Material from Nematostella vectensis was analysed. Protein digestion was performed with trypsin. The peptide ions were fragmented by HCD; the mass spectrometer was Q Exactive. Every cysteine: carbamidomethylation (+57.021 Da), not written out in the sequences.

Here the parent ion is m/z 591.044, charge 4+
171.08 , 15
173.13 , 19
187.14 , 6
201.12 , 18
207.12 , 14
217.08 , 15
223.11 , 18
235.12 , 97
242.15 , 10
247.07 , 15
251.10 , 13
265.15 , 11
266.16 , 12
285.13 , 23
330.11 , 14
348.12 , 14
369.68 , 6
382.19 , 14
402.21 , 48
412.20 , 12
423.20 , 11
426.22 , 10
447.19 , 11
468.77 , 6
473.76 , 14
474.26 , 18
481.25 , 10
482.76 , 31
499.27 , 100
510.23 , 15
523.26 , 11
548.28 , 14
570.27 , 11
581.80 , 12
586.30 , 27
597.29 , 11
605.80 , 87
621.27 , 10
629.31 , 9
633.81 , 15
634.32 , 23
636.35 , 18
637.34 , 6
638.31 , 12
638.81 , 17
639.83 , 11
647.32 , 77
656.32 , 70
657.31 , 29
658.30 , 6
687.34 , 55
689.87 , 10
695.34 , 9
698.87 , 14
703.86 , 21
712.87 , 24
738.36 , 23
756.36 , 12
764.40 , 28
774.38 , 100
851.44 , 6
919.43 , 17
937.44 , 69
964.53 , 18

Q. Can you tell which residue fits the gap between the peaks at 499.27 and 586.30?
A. Measured gap 87.03 versus residue mass 87.03: a match to serine (S).

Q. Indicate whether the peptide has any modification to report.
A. Modifications to report: none.

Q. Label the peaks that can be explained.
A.
| m/z | ion |
|---|---|
| 265.15 | y2+ +FV |
| 402.21 | y3+ +H |
| 499.27 | y4+ +P |
| 586.30 | y5+ +S |
| 687.34 | y6+ +T |
| 774.38 | y7+ +S |
| 937.44 | y8+ +Y |
| 266.16 | b2+ +HK |
| 523.26 | b4+ +EQ |
| 636.35 | b5+ +L |
| 764.40 | b6+ +Q |
| 851.44 | b7+ +S |
| 426.22 | b7++ |
| 964.53 | b8+ +L |
| 482.76 | b8++ |
| 548.28 | b9++ +M |
| 605.80 | b10++ +D |
| 656.32 | b11++ +T |
| 712.87 | b12++ +L |
| 481.25 | y4-H2O+ |
| 756.36 | y7-H2O+ |
| 919.43 | y8-H2O+ |
| 473.76 | b8-H2O++ |
| 647.32 | b11-H2O++ |
| 703.86 | b12-H2O++ |
| 173.13 | int(SL-CO) |
| 201.12 | int(SL) |
| 207.12 | int(PH-CO) |
| 217.08 | int(DT) |
| 223.11 | int(YS-CO) |
| 235.12 | int(PH) |
| 242.15 | int(QL) |
| 247.07 | int(MD) |
| 251.10 | int(YS) |
| 285.13 | int(HF) |
| 330.11 | int(MDT-H2O) |
| 348.12 | int(MDT) |
| 382.19 | int(PHF) |
| 423.20 | int(TSPH) |
| 447.19 | int(SLMD) |

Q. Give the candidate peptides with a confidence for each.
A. HKEQLQSLMDTLYSTSPHFV, 99%

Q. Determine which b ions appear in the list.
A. b2, b4, b5, b6, b7, b8, b9, b10, b11 and b12.

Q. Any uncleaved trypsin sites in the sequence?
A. It contains 1, located after K2.